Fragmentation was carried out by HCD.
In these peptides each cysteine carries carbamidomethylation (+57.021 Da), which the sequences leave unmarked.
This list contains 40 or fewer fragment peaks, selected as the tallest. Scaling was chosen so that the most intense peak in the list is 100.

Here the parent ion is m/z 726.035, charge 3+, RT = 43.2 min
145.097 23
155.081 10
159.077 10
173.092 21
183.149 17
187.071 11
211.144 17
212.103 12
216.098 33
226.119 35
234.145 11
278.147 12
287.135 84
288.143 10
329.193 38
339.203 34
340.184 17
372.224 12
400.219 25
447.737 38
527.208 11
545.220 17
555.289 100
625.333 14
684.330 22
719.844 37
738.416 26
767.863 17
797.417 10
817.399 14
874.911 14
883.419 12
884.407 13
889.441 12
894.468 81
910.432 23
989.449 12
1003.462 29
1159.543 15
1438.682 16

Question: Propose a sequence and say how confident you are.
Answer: SQALPQLPGSSSEPLEPEPGR
Confidence: confident
Not ruled out: none in contention

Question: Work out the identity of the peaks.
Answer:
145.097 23 n/a
155.081 10 int PG
159.077 10 n/a
173.092 21 n/a
183.149 17 int LP-28
187.071 11 n/a
211.144 17 int LP
212.103 12 n/a
216.098 33 b2
226.119 35 int PQ
234.145 11 n/a
278.147 12 y5^2
287.135 84 b3
288.143 10 n/a
329.193 38 y3
339.203 34 int LPQ
340.184 17 int EPL
372.224 12 a4
400.219 25 b4
447.737 38 y8^2
527.208 11 n/a
545.220 17 int PGSSSE
555.289 100 y5
625.333 14 b6
684.330 22 y6
719.844 37 y14^2
738.416 26 b7
767.863 17 n/a
797.417 10 y7
817.399 14 n/a
874.911 14 n/a
883.419 12 n/a
884.407 13 n/a
889.441 12 n/a
894.468 81 y8
910.432 23 n/a
989.449 12 n/a
1003.462 29 n/a
1159.543 15 n/a
1438.682 16 y14

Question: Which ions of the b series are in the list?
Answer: b2, b3, b4, b6 and b7.

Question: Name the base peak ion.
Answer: Peak at m/z 555.289, assigned y5: the last 5 residues (PEPGR), charge 1+.

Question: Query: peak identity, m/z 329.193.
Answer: m/z 329.193 is assigned as y3, that is, the last 3 residues (PGR), charge 1+.

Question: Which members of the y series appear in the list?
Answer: y3, y5, y6, y7, y8 and y14.